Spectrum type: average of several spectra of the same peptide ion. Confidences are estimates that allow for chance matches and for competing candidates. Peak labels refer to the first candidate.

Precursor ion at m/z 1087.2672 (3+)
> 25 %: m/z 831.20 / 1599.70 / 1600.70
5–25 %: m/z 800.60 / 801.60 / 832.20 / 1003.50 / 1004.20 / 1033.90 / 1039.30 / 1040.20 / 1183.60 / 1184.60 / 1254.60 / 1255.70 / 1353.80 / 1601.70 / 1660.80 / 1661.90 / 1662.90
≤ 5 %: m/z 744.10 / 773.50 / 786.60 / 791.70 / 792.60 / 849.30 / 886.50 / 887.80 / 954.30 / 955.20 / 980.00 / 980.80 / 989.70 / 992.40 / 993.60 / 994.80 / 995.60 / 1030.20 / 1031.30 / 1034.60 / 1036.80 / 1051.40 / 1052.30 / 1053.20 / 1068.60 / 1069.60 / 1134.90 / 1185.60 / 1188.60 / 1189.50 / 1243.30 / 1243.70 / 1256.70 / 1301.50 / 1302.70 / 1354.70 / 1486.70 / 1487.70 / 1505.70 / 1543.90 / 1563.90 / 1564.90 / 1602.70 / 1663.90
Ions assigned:
800.60 b15++
831.20 y15++
980.00 y18++
992.40 b9
993.60 b9 iso1
1003.50 b19++
1039.30 b20++
1068.60 y9-H2O
1183.60 y10
1184.60 y10 iso1
1188.60 b11
1189.50 b11 iso1
1243.30 y23++
1254.60 y11
1255.70 y11 iso1
1301.50 b12
1302.70 b12 iso1
1353.80 y12
1354.70 y12 iso1
1563.90 y14
1564.90 y14 iso1
1599.70 b15
1600.70 b15 iso1
1660.80 y15
1661.90 y15 iso1
Possible sequences:
* LHPALQDGC(cam)PVLGQLPPLVAPSLLEQEVLR: probable, 90%

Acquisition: In terms of species, the sample is from Rattus norvegicus. Which fragmentation method? CID. The fragment scans are low resolution (about ±0.5 m/z).